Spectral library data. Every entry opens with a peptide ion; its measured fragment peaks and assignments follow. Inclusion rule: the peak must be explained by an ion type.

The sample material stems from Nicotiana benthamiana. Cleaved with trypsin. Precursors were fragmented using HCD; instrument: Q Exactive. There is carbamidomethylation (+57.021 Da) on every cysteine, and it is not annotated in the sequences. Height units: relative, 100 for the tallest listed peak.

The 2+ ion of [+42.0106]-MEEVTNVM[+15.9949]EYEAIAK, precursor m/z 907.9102
174.058	40	b1
185.128	15	int. AI
201.086	13	int. EA
201.123	23	y2-NH3
216.098	11	int. TN
218.149	44	y2
241.081	15	int. EE-H2O
259.091	100	int. EE
303.100	72	b2
314.169	14	int. EAI
402.272	21	y4
432.141	96	b3
477.236	9	int. YEAI
531.213	28	b4
614.251	14	b5-H2O
632.256	18	b5
823.414	20	y7
845.376	27	b7
970.448	43	y8
1069.515	19	y9
1119.562	22	y10-CH4SO
1183.559	34	y10
1220.602	40	y11-CH4SO
1284.614	63	y11
1383.677	17	y12
ID confidence: near certain